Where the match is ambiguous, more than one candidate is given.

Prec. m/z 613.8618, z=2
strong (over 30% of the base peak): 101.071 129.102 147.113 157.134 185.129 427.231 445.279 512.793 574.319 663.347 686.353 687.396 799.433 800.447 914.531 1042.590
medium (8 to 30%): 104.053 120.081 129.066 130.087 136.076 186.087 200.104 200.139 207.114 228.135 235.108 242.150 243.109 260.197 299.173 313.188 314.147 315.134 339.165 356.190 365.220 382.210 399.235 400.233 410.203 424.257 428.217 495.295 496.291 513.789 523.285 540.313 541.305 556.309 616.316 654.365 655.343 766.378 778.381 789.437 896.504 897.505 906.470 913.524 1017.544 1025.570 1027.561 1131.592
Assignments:
147.113 → y1
260.197 → y2
445.279 → y4
574.319 → y5
687.396 → y6
914.531 → y8
1042.590 → y9
185.129 → b2
313.188 → b3
427.231 → b4
540.313 → b5
129.102 → y1-H2O
130.087 → y1-NH3
556.309 → y5-H2O
897.505 → y8-NH3
1025.570 → y9-NH3
512.793 → y9-H2O 2+
410.203 → b4-NH3
523.285 → b5-NH3
157.134 → a2
399.235 → a4
186.087 → internal NA
200.139 → internal NL-CO
228.135 → internal NL
242.150 → internal LQ
243.109 → internal QN
299.173 → internal NAI
356.190 → internal LQN
428.217 → internal LENA
101.071 → imm. Q
Putative peptide: ALQNLLENAIK, probability 99%
PTMs: none
Formula: C54H95N15O17
Monoisotopic mass: 1225.7030 Da
Mass error: +4.9 ppm
Share of listed intensity explained: 60%
Order taken from the database: A1-L2, N8-A9
Likely co-fragmented peptide: AGANIIASYFAK (2+), giving b2 129.066, b3 200.104, b4 314.147, y3 365.220, y6 686.353, y7 799.433

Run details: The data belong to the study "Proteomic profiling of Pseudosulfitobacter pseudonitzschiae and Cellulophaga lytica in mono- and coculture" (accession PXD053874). Organisms in this study: Cellulophaga lytica and Pseudosulfitobacter pseudonitzschiae. Experimental condition: material: cells from agar colonies; medium: RMAR agar (1.2% agar). Protease: trypsin. The instrument was Orbitrap Exploris 480, and the fragmentation method was HCD.